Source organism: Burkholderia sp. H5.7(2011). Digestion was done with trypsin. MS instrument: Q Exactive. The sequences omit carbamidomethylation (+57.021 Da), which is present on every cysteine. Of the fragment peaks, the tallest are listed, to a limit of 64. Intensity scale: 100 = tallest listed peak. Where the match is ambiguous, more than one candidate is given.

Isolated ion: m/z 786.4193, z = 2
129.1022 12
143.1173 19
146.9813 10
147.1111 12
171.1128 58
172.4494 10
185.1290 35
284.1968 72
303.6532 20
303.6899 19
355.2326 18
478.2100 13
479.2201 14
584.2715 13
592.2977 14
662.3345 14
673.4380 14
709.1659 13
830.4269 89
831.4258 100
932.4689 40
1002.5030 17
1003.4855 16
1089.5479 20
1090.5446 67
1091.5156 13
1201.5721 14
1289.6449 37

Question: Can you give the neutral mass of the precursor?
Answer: Neutral mass: 1570.824 Da; formula: (m/z − 1.00728) × 2.

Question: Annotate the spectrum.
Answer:
m/z 147.1111: y1
m/z 478.2100: y4
m/z 662.3345: y6
m/z 830.4269: y8
m/z 1002.5030: y10
m/z 1089.5479: y11
m/z 171.1128: b2
m/z 284.1968: b3
m/z 355.2326: b4
m/z 129.1022: y1-H2O
m/z 143.1173: a2
m/z 185.1290: internal AL

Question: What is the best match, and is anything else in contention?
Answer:
* VALAQSATPAAIDDTK 99%

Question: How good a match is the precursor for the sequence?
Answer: Calculated m/z: 786.4174; error: +2.4 ppm.